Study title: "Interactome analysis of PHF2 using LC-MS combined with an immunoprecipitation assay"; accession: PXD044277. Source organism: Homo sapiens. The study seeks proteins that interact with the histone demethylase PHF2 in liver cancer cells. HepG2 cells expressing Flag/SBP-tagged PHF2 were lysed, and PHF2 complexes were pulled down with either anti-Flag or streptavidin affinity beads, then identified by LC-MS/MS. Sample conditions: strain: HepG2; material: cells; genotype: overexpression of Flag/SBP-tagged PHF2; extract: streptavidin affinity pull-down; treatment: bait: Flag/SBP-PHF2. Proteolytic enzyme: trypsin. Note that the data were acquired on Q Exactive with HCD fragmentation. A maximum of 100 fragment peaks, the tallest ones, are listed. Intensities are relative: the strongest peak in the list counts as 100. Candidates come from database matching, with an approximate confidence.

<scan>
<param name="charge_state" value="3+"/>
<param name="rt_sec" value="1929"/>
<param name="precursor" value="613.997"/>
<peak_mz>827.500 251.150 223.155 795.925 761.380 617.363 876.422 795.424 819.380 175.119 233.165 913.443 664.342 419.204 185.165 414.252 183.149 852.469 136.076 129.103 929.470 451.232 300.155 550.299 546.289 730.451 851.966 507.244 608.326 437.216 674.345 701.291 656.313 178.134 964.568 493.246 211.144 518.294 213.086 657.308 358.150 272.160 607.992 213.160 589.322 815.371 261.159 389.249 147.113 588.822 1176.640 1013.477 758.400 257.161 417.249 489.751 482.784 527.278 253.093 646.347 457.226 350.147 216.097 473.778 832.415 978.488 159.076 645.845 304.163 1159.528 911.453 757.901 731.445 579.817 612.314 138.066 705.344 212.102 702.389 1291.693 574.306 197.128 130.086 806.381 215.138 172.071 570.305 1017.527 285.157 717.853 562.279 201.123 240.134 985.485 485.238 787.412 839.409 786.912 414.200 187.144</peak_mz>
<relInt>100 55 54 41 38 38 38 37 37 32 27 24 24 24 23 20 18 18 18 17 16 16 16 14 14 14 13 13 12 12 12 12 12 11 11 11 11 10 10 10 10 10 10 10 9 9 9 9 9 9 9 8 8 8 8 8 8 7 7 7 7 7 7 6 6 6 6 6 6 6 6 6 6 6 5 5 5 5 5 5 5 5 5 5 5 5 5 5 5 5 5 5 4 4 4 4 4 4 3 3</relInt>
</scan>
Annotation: 175.119: y1, 183.149: int PI-CO, 185.165: int IV-CO, 187.144: int TL-CO, 197.128: int TL-H2O, 211.144: int PI, 212.102: int NP, 213.086: int PD, 213.160: int IV, 215.138: int TL, 223.155: a2, 251.150: b2, 253.093: int DH, 272.160: int LE(cam)-CO, 300.155: int LE(cam), 350.147: int PDH, 389.249: y3, 414.200: int E(cam)IN, 414.252: y7++, 419.204: b3-H2O, 437.216: b3, 473.778: y8-H2O++, 482.784: y8++, 507.244: b8++, 518.294: y4, 550.299: b4, 579.817: y10-H2O++, 588.822: y10++, 589.322: y10++ isotope, 607.992: p-H2O+++, 608.326: p-NH3+++, 612.314: b10++, 617.363: y5, 645.845: y11++, 646.347: y11++ isotope, 664.342: b5, 702.389: y12++, 717.853: b12-NH3++, 730.451: y6, 786.912: y13-NH3++, 787.412: y13-NH3++ isotope, 795.424: y13++, 795.925: y13++ isotope, 827.500: y7, 851.966: y14++, 852.469: y14++ isotope, 876.422: b7, 964.568: y8, 985.485: a8, 1013.477: b8, 1176.640: y10
Best hit: HLE(cam)INPDHPIVETLR
Match confidence: 90%
Molecular formula: C81H130N24O25; Monoisotopic mass: 1838.9639 Da; Explained intensity: 63%; Cleavages seen: 12 of 14; Protein match: Heat shock protein HSP 90-beta (HSP90AB1, P08238); Position in protein: 625-639; Measured neutral mass: 1838.969 Da